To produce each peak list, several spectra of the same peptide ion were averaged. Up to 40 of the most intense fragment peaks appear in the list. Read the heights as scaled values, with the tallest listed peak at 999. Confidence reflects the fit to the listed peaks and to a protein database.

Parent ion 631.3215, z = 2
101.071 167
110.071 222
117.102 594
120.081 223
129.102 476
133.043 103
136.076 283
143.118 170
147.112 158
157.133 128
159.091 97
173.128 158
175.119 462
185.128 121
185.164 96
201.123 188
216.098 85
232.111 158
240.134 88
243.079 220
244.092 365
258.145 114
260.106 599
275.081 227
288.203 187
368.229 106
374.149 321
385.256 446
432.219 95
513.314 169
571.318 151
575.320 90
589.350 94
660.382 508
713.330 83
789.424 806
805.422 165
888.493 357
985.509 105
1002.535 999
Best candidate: VC(cam)NVEFQPLR
Est. probability: 99%
Other candidates: n/a
Formula: C55H88N16O16S
Calculated monoisotopic mass: 1260.6285 Da
Matched intensity: 58%
Backbone bonds with an ion: 8 of 9
Source protein: C4-dicarboxylic acid transporter DauA (dauA, P0AFR2)
Residues: 523-532
Organism: Escherichia coli
Order not shown by the fragments: V1-C2
Fragment ions:
y1: 175.12
y2: 288.20
y3: 385.26
y4: 513.31
y5: 660.38
y6: 789.42
y7: 888.49
y8: 1002.54
b2: 260.11
b3: 374.15
y3-NH3: 368.23
y8-NH3: 985.51
a2: 232.11
int(C(cam)N): 275.08
imm. Q: 101.07
imm. F: 120.08
imm. C(cam): 133.04

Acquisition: The sample was sourced from Escherichia coli. Fragmented using HCD.